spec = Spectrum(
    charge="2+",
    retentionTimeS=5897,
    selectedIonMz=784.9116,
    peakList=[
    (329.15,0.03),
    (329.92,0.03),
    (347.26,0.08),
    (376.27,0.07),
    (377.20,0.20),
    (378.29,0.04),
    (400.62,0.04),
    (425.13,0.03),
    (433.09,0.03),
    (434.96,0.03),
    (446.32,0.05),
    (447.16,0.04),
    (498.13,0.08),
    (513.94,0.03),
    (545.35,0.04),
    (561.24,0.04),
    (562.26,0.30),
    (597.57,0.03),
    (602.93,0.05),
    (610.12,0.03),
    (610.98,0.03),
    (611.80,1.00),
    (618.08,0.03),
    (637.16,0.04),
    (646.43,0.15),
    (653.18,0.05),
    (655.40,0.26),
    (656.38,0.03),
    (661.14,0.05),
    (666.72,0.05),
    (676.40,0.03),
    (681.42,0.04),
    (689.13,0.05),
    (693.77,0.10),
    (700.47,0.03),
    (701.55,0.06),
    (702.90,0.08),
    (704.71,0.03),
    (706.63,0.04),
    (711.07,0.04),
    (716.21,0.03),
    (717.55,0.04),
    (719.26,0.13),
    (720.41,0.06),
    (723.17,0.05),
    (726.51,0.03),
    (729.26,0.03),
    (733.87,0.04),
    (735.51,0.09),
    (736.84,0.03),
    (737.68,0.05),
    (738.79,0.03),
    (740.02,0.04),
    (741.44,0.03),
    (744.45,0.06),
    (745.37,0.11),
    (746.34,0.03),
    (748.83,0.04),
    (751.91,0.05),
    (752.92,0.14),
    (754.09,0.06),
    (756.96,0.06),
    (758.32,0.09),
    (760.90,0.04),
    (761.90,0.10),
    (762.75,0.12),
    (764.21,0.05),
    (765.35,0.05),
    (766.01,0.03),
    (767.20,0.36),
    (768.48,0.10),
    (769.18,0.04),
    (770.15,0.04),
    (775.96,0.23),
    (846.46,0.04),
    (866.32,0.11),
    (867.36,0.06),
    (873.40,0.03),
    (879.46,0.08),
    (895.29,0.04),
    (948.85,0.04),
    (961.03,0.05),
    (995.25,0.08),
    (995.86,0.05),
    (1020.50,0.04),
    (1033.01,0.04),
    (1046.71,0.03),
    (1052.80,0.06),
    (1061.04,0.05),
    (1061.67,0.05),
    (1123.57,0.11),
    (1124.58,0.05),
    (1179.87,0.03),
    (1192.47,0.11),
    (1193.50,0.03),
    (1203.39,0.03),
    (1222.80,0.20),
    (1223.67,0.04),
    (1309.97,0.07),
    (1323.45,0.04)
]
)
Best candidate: (tmt)-FPSGTFEQVSQL
Conf.: high, 99%
Calculated mass: 1567.8085 Da
Bonds covered: 7 of 11
Observed mass: 1567.809 Da
Assignments:
347.26,y3
377.20,b1
378.29,b1 iso1
561.24,b3
719.26,b5
720.41,b5 iso1
775.96,precursor-H2O²⁺
866.32,b6
867.36,b6 iso1
995.25,b7
1123.57,b8
1124.58,b8 iso1
1192.47,y11
1193.50,y11 iso1

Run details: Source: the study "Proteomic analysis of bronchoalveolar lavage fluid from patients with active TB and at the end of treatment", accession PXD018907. Source organism: Homo sapiens. Recorded for this sample: material: bronchoalveolar lavage fluid supernatant; mixed groups: active TB pretreatment and end of treatment in one TMT set; extract: albumin and IgG depleted, C18 StageTip fractionated peptides; fraction: fraction 4. The proteins underwent trypsin digestion. Instrument: Orbitrap Fusion Lumos, CID. Fragments were measured at unit resolution, so match them within 0.5 m/z.